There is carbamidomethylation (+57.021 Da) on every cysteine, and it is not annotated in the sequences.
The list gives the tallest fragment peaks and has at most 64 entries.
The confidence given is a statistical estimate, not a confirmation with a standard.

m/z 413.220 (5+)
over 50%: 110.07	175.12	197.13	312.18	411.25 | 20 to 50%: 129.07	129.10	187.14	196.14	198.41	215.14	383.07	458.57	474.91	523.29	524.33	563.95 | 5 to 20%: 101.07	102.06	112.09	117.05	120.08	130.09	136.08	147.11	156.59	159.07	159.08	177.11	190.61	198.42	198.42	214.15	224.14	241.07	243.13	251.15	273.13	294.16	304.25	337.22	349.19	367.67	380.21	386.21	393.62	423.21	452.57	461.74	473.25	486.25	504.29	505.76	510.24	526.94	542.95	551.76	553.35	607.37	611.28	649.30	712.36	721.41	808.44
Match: QILEGVHYLHSNM(ox)IVHR
Posterior probability: 90%
Modified residues: oxidation on M13
Molecular formula: C91H144N28O25S
Share of listed intensity explained: 49%
Source protein: Mitogen-activated protein kinase kinase kinase 2 (MAP3K2, Q9Y2U5)
Neutral mass: 2061.064 Da
Fragment assignments: a1+ 101.07 | Imm-E 102.06 | Imm-H 110.07 | Imm-R-NH3 112.09 | Imm-Y 136.08 | y2++ 156.59 | y1+ 175.12 | a2+ 214.15 | internal-LE-CO 215.14 | b2-H2O+ 224.14 | internal-LE 243.13 | internal-LH 251.15 | internal-GVH 294.16 | y2+ 312.18 | b3-H2O+ 337.22 | b7-H2O++ 380.21 | y3+ 411.25 | b8-H2O++ 461.74 | y11+++ 474.91 | b5-H2O+ 523.29 | y4+ 524.33 | y13+++ 526.94 | y5-CH4SO+ 607.37 | y6-CH4SO+ 721.41 | y7-CH4SO+ 808.44

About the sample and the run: The sample analysed here came from Homo sapiens. Sample conditions: strain: HEK293; material: cells; fraction: 02. The protease used was trypsin. MS/MS fragmentation: HCD.